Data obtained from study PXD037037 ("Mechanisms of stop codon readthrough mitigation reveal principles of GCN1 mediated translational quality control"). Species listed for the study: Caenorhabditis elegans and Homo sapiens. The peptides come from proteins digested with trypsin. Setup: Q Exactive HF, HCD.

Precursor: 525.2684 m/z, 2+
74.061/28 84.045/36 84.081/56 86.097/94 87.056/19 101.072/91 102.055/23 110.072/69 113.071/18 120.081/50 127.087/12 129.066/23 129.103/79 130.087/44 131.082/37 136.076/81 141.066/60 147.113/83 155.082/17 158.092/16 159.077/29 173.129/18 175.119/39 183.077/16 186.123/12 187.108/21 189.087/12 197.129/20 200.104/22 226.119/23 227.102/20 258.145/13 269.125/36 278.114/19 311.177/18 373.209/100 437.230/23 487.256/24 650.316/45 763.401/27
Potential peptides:
1. GTQIYNPEK	secure, 99%
Modifications: none
Molecular formula: C46H72N12O16
Calculated monoisotopic mass: 1048.5189 Da
Error: +3.2 ppm
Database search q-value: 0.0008
Protein: U5 small nuclear ribonucleoprotein 200 kDa helicase (snrp-200, Q9U2G0)
Residues: 823-831
Taxon: Caenorhabditis elegans
Order not fixed by the main ion series: G1-T2, P7-E8
Identified fragments: imm T at 74.06, imm E-H2O at 84.05, imm K-NH3 at 84.08, imm L/I at 86.10, imm N at 87.06, imm Q at 101.07, imm E at 102.06, y1-H2O+ at 129.10, y1-NH3+ at 130.09, a2+ at 131.08, imm Y at 136.08, b2-H2O+ at 141.07, y1+ at 147.11, b2+ at 159.08, internal-PE at 227.10, y2-H2O+ at 258.15, b3-H2O+ at 269.13, internal-YN at 278.11, y3+ at 373.21, y7-H2O++ at 437.23, y4+ at 487.26, y5+ at 650.32, y6+ at 763.40